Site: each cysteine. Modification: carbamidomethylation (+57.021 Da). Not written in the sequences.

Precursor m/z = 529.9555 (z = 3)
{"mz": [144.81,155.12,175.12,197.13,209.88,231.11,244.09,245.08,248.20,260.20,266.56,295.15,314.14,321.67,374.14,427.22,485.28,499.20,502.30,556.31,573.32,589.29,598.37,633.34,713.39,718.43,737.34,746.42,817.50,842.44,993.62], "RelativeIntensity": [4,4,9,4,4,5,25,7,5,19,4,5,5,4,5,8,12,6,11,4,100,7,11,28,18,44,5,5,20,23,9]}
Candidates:
- IRQSLDELMNQLK [99%]
Mods: none
Formula: C67H118N20O22S
Calculated mass: 1586.8450 Da
Intensity explained: 30%
Bonds covered: 7 of 12
From protein: Dynein heavy chain, cytoplasmic (dhc-1, Q19020)
Measured neutral mass: 1586.845 Da
Annotated peaks: 260.20: y(2), 485.28: b(4), 502.30: y(4), 598.37: b(5), 633.34: y(5), 713.39: b(6), 746.42: y(6), 842.44: b(7)

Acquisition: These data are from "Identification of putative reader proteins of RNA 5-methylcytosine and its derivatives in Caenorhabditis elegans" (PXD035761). organism=Caenorhabditis elegans. Experimental condition: material: whole worm lysate, RNA bait pulldown; time: gravid adult; medium: NGM plates with E. coli HB101. Digestion enzyme: trypsin. Source instrument: Q Exactive. Note that fragments of known charge are reported as if singly charged.